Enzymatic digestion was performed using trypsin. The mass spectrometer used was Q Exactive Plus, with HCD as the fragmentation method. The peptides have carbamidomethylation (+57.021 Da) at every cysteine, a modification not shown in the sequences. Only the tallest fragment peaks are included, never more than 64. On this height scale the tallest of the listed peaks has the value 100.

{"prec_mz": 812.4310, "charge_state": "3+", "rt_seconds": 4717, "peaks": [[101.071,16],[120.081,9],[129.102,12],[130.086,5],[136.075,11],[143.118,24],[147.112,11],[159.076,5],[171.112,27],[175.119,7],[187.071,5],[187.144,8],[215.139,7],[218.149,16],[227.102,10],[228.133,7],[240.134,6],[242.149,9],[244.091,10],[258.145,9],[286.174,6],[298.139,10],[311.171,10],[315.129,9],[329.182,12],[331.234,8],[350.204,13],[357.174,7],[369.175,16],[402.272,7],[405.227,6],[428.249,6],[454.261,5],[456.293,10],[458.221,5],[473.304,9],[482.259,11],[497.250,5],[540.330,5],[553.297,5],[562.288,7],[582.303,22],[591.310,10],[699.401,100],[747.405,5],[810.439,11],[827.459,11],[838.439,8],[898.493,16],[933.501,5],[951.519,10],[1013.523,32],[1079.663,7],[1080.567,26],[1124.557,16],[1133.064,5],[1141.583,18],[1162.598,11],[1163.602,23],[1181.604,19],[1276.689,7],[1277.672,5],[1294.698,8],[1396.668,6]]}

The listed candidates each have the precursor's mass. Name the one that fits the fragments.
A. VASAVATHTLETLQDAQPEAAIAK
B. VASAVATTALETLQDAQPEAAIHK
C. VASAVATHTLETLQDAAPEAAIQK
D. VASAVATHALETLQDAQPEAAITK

Answer: A, VASAVATHTLETLQDAQPEAAIAK.

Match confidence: 0.99
Matched peaks:
ion	m/z
Q immonium	101.07
y1-H2O	129.10
y1-NH3	130.09
a2	143.12
y1	147.11
internal-AS	159.08
b2	171.11
internal-DA	187.07
internal-TL-CO	187.14
internal-TL	215.14
y2	218.15
internal-PE	227.10
b3-H2O	240.13
internal-LQ	242.15
internal-QD	244.09
b3	258.15
internal-PEA	298.14
b4-H2O	311.17
internal-QDA	315.13
b4	329.18
y3	331.23
y7^2+	350.20
internal-LQD	357.17
internal-PEAA	369.18
y4	402.27
y8-H2O^2+	405.23
b5	428.25
internal-TLQD	458.22
y5	473.30
internal-PEAAI	482.26
internal-PEAAIA	553.30
y11-H2O^2+	562.29
b12-H2O^2+	582.30
b12^2+	591.31
y7	699.40
y8-NH3	810.44
y8	827.46
b9	838.44
y9	898.49
b10	951.52
y10	1013.52
b11	1080.57
y11-NH3	1124.56
y11	1141.58
b12-H2O	1163.60
b12	1181.60
b13-H2O	1276.69
b13	1294.70